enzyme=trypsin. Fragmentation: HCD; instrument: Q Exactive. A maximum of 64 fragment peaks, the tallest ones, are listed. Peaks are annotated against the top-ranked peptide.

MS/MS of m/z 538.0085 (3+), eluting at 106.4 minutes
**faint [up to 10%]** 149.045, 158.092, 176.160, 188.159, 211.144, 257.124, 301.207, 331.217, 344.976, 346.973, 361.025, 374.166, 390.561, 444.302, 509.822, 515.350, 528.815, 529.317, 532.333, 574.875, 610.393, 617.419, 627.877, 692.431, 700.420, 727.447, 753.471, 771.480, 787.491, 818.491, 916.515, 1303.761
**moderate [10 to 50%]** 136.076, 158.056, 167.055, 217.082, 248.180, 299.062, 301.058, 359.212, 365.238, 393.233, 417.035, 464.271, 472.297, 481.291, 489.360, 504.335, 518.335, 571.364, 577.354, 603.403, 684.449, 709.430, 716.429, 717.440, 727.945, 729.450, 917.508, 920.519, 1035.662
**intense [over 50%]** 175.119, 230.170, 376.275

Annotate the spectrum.
376.275 -> y1+; 1035.662 -> y7+; 518.335 -> y7++; 574.875 -> y8++; 610.393 -> y9++; 393.233 -> b1+; 464.271 -> b2+; 577.354 -> b3+; 787.491 -> b5+; 515.350 -> y2-NH3+; 709.430 -> y4-NH3+; 509.822 -> y7-NH3++; 365.238 -> a1+; 532.333 -> prec-NH3+++; 136.076 -> Y immonium; 230.170 -> whole tag

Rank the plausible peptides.
[+229.1629]-YALPLVGHRK[+229.1629] (0.99)
Likely also present: [+229.1629]-EIVISER (2+, m/z 537.82): 175.119 -> y1+; 472.297 -> b2+; 571.364 -> b3+; 684.449 -> b4+; 716.429 -> y6+; 771.480 -> b5+